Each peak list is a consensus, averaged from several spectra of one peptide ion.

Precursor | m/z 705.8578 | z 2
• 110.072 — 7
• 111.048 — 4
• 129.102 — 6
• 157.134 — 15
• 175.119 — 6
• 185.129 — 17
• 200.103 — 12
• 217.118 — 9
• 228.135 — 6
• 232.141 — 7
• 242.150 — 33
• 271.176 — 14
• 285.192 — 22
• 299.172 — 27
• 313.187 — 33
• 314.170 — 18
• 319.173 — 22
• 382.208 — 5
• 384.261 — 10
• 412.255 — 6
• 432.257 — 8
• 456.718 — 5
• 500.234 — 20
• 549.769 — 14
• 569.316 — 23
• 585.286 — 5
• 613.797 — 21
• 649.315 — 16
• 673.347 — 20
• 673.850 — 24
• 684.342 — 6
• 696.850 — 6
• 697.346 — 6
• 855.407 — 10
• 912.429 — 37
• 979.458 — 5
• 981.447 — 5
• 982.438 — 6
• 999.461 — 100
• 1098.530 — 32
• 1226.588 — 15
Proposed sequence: IAGAVSGGNDHISGR
Confidence: firm
Mods: none | Elemental formula: C57H95N21O21 | Monoisotopic mass: 1409.7011 Da | Matched intensity: 85%
Explained peaks: 110.07 = immonium H, 157.13 = a2+, 175.12 = y1+, 185.13 = b2+, 200.10 = internal AGA, 228.14 = internal GAV, 232.14 = y2+, 242.15 = b3+, 285.19 = a4+, 299.17 = internal AGAV, 313.19 = b4+, 319.17 = y3+, 384.26 = a5+, 412.26 = b5+, 432.26 = y4+, 456.72 = y9++, 500.23 = y10++, 549.77 = y11++, 569.32 = y5+, 585.29 = y12++, 613.80 = y13++, 649.32 = y14++, 684.34 = y6+, 696.85 = prec-H2O++, 697.35 = prec-NH3++, 855.41 = y8+, 912.43 = y9+, 979.46 = b11+, 981.45 = y10-H2O+, 982.44 = y10-NH3+, 999.46 = y10+, 1098.53 = y11+, 1226.59 = y13+

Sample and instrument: Species sampled: Escherichia coli. MS/MS fragmentation: HCD.